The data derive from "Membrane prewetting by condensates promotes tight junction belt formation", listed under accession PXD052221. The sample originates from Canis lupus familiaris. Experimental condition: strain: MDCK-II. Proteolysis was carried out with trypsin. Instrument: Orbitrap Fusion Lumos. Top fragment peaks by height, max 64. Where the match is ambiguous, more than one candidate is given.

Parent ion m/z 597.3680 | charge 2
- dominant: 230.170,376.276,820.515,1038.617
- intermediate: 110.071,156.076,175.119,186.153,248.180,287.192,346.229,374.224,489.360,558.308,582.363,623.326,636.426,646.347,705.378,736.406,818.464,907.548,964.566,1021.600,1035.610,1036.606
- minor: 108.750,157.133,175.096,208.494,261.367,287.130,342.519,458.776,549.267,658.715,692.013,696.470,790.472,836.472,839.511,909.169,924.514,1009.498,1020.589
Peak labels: 230.170 -> tag ion, 287.192 -> b1, 346.229 -> a2, 374.224 -> b2, 376.276 -> y1, 489.360 -> y2, 558.308 -> b4, 636.426 -> y3, 705.378 -> b5, 818.464 -> b6, 820.515 -> y5, 907.548 -> y6
Peptide candidates:
- [TMT6plex]-GSPSFLK[TMT6plex] 0.95
Modified residues: a TMT 6/10/11-plex tag on the N-terminus and a TMT 6/10/11-plex tag on K7
Chemical formula: C50[13C]8H94N10[15N]2O14
Precursor error: -0.6 ppm
Share of listed intensity explained: 49%
Cleavages seen: 5 of 6
Species: Canis lupus
Measured neutral mass: 1192.721 Da
Residues whose order the peaks leave open: P3-S4